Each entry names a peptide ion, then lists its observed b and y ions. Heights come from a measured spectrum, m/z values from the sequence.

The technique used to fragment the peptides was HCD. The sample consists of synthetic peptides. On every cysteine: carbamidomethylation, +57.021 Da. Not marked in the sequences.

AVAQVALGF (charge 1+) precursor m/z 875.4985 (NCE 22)
171.113	2	b2
223.108	1	y2
242.150	1	b3
336.192	2	y3
370.208	19	b4
407.229	2	y4
469.277	40	b5
506.297	9	y5
540.314	62	b6
634.356	6	y6
653.398	100	b7
705.393	6	y7
710.420	37	b8

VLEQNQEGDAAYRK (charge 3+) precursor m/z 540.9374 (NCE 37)
147.113	20	y1
213.160	52	b2
269.161	3	y4²⁺
303.214	14	y2
304.679	10	y5²⁺
342.202	5	b3
390.704	9	y7²⁺
466.277	26	y3
470.261	4	b4
519.254	4	y9²⁺
537.314	38	y4
576.276	16	y10²⁺
584.304	4	b5
608.352	78	y5
640.305	8	y11²⁺
704.826	18	y12²⁺
723.378	22	y6
761.368	16	y13²⁺
780.400	100	y7
909.442	57	y8
1037.501	14	y9
1151.544	33	y10

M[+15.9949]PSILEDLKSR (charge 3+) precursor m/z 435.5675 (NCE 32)
175.119	21	y1
195.627	8	y3²⁺
245.095	10	b2
252.169	100	y4²⁺
262.151	60	y2
309.682	18	y5²⁺
332.127	2	b3
374.203	18	y6²⁺
390.246	74	y3
430.745	57	y7²⁺
445.212	3	b4
487.287	8	y8²⁺
503.330	28	y4
530.803	17	y9²⁺
558.296	3	b5
579.330	16	y10²⁺
618.357	42	y5
687.338	1	b6
747.400	34	y6
802.365	2	b7
860.484	33	y7
973.568	6	y8
1060.600	8	y9

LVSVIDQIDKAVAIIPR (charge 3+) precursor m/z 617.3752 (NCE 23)
213.160	19	b2
249.674	1	y4²⁺
272.172	2	y2
285.192	1	y5²⁺
300.192	3	b3
334.726	1	y6²⁺
370.245	1	y7²⁺
385.256	5	y3
399.260	1	b4
434.292	1	y8²⁺
491.806	1	y9²⁺
498.340	11	y4
512.344	1	b5
548.348	1	y10²⁺
556.322	5	b10²⁺
569.377	22	y5
591.840	11	b11²⁺
612.377	1	y11²⁺
627.371	3	b6
641.374	5	b12²⁺
668.445	4	y6
669.891	6	y12²⁺
676.893	4	b13²⁺
726.433	15	y13²⁺
733.435	1	b14²⁺
739.482	1	y7
755.430	1	b7
775.967	6	y14²⁺
789.977	1	b15²⁺
819.483	100	y15²⁺
867.577	1	y8
868.514	1	b8
869.017	4	y16²⁺
982.604	1	y9
983.541	1	b9
1111.636	1	b10
1182.673	7	b11
1281.741	1	b12
1352.778	1	b13

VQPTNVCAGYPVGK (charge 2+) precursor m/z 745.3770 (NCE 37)
147.113	5	y1
204.134	41	y2
228.134	29	b2
303.203	8	y3
400.255	100	y4
426.208	1	y8²⁺
540.278	1	b5
563.319	10	y5
620.340	17	y6
631.814	2	y12²⁺
691.377	15	y7
851.408	24	y8
950.476	7	y9
1064.519	8	y10
1165.567	6	y11
1262.620	11	y12

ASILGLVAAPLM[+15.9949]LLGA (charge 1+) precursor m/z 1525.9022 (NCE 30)
260.160	5	y3
272.160	5	b3
442.266	21	b5
520.280	10	y5
555.350	23	b6
633.364	5	y6
654.419	23	b7
725.456	25	b8
730.417	100	y7
796.493	21	b9
801.454	43	y8
872.491	9	y9

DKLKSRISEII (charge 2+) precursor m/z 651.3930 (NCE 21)
132.102	6	y1
244.129	7	b2
245.186	3	y2
357.213	7	b3
485.308	7	b4
529.304	19	b9²⁺
585.846	100	b10²⁺
593.880	35	y10²⁺
817.478	8	y7
945.573	14	y8
1057.600	4	b9
1058.657	4	y9

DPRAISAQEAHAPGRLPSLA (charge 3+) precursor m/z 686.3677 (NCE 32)
203.139	4	y2
213.087	3	b2
387.224	2	y4
405.745	4	y8²⁺
420.222	3	b8²⁺
484.743	3	b9²⁺
509.793	14	y10²⁺
545.312	6	y11²⁺
553.309	7	b5
588.791	7	b11²⁺
810.483	100	y8
839.437	4	b8
881.520	31	y9
968.480	4	b9
1018.579	12	y10
1039.517	6	b10

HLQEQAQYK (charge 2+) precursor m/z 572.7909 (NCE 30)
147.113	38	y1
251.150	100	b2
310.176	36	y2
318.659	10	b5²⁺
438.235	13	y3
508.251	14	b4
636.310	11	b5
707.347	10	b6
766.373	24	y6
835.406	45	b7
894.432	61	y7
998.469	10	b8
1007.516	47	y8

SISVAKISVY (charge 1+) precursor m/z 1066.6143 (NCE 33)
201.123	18	b2
288.155	28	b3
387.224	26	b4
458.261	39	b5
586.356	23	b6
609.361	21	y5
680.398	12	y6
699.440	100	b7
786.472	32	b8
866.498	4	y8
885.540	10	b9